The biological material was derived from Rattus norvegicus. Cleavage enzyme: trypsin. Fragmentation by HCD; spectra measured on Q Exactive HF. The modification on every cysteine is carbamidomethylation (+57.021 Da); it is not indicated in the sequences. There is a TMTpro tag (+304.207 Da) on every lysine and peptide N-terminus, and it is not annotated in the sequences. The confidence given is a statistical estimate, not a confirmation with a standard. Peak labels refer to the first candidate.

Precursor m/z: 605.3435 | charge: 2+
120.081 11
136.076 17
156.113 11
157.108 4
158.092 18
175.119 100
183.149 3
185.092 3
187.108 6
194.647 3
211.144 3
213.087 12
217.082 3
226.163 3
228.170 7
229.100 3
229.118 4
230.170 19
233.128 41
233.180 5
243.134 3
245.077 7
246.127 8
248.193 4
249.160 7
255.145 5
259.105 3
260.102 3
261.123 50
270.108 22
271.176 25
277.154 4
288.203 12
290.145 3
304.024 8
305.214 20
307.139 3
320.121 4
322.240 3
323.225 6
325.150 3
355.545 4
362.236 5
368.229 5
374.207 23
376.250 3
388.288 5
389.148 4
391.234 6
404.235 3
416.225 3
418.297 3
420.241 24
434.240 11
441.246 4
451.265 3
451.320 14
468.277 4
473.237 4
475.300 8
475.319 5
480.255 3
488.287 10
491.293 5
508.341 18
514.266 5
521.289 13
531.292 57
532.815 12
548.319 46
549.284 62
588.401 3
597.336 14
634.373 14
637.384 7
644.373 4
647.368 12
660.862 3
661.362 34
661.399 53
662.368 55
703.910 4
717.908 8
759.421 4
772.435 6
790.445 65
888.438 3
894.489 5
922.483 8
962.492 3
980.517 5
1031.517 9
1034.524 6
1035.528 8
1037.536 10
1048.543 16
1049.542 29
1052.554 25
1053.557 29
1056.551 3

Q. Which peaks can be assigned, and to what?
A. 175.119 (y_1+ +R), 288.203 (y_2+ +L), 451.265 (y_3+ +Y), 548.319 (y_4+ +P), 661.399 (y_5+ +I), 790.445 (y_6+ +E), 420.241 (b_1+ +D), 549.284 (b_2+ +E), 662.368 (b_3+ +I), 759.421 (b_4+ +P), 922.483 (b_5+ +Y), 157.108 (y_1-H2O+), 158.092 (y_1-NH3+), 271.176 (y_2-NH3+), 434.240 (y_3-NH3+), 531.292 (y_4-NH3+), 644.373 (y_5-NH3+), 772.435 (y_6-H2O+), 521.289 (a_2+), 634.373 (a_3+), 894.489 (a_5+), 183.149 (int(IP-CO)), 211.144 (int(IP)), 233.128 (int(PY-CO)), 243.134 (int(EI)), 249.160 (int(YL-CO)), 261.123 (int(PY)), 277.154 (int(YL)), 374.207 (int(IPY)), 136.076 (immonium Y), 305.214 (intact tag)

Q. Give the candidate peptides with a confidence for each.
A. DEIPYLR
How sure: 99%

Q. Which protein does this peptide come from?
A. Cytosol aminopeptidase (Lap3, Q68FS4), residues 490 to 496; it is shared, with other genes numbering 1.

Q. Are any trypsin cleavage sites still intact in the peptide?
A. None.

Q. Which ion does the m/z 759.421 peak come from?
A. The peak at m/z 759.421 is the ion b_4+, which here means the first 4 residues (DEIP), charge 1+.